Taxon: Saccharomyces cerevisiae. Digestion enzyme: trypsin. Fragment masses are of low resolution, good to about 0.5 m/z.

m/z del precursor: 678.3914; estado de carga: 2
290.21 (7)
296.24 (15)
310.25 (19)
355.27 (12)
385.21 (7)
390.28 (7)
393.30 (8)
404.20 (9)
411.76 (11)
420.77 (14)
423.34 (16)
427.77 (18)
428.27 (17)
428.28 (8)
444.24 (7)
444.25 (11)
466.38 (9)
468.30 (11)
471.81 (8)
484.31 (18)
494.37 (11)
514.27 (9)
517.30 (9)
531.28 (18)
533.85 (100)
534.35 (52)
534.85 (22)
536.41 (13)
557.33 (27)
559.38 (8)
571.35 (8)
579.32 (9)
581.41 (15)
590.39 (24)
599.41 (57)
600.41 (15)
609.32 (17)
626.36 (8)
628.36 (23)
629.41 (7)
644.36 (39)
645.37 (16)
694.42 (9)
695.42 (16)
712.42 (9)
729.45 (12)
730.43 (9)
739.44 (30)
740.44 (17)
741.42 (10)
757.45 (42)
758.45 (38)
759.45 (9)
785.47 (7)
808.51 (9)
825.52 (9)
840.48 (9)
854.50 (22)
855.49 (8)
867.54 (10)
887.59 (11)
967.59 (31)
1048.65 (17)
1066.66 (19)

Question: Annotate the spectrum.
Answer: y3 at 290.21; b3 at 355.27; y5-H2O at 484.31; b5 at 557.33; y6-H2O at 581.41; y6 at 599.41; y6 iso1 at 600.41; b6-H2O at 626.36; b6 at 644.36; b6 iso1 at 645.37; y7 at 712.42; a7 at 729.45; b7-H2O at 739.44; b7 at 757.45; b8 at 854.50; b8 iso1 at 855.49; b9 at 967.59; b10-H2O at 1048.65; b10 at 1066.66

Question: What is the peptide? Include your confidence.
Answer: LIQSDSIPLVLAS (very high)

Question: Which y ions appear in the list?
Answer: y3, y6 and y7.

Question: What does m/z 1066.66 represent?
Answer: m/z 1066.66 is b10: the first 10 residues (LIQSDSIPLV), charge 1+.

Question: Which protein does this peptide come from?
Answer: Vacuolar protein 8 (VAC8, P39968), residues 300 to 312.

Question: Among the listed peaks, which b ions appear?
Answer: b3, b5, b6, b7, b8, b9 and b10.